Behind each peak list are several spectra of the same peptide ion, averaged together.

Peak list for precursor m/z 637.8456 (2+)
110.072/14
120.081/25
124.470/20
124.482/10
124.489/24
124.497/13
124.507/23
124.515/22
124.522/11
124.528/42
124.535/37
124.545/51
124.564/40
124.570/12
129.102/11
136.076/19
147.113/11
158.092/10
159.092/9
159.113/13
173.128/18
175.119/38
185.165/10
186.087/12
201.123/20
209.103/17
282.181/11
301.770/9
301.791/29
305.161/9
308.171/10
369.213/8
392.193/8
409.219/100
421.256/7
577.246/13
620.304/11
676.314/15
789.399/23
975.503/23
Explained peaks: y1 +K at 147.113, y5 at 577.246, y6 +V at 676.314, y7 +L at 789.399, y9 +SV at 975.503, b2 +LS at 201.123, y1-H2O at 129.102, b3-H2O at 282.181, b4-H2O at 369.213, a2 at 173.128
Call: LSVSVLVEEDGK [0.99]
PTMs: none
Elemental formula: C55H95N13O21
Bonds covered: 6 of 11
Stretches of unproven order: L1-S2, S4-V5, E8-G11

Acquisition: This one is from Escherichia coli. Fragmentation type: HCD.